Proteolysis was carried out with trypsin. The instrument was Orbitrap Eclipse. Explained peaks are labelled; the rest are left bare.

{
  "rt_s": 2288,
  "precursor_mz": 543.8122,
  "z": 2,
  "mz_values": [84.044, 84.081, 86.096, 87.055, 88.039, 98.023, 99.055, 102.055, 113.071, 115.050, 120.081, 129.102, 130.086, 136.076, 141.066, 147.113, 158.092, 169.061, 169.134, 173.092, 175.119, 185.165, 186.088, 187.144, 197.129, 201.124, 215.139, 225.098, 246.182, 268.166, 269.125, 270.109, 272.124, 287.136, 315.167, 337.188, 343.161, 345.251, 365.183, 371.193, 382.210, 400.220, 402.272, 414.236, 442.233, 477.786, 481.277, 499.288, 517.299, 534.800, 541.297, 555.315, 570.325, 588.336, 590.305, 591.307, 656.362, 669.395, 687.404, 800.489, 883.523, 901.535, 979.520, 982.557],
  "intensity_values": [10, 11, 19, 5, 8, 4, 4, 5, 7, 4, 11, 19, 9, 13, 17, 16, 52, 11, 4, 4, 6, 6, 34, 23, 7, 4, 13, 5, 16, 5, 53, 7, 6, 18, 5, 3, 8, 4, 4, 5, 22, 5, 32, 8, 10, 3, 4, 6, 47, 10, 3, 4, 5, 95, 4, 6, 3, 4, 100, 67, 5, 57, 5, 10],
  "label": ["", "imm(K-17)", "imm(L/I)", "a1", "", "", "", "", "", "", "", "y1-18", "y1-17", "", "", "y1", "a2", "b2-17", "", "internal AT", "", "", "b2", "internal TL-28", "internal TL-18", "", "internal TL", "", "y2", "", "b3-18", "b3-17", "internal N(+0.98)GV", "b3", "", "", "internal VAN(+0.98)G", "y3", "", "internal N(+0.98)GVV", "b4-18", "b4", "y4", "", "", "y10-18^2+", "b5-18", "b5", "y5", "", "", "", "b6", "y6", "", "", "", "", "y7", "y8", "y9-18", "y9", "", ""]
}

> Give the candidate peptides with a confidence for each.
NATLVAN(+0.98)GVVK, probability 99%

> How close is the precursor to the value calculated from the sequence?
Against the calculated m/z of 543.8113, the error is +1.6 ppm.

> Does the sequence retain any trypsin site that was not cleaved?
Zero missed sites.

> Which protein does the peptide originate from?
DUF8204 domain-containing protein (KIW84_076181, A0A9D5A318, Pisum sativum), residues 184 to 194.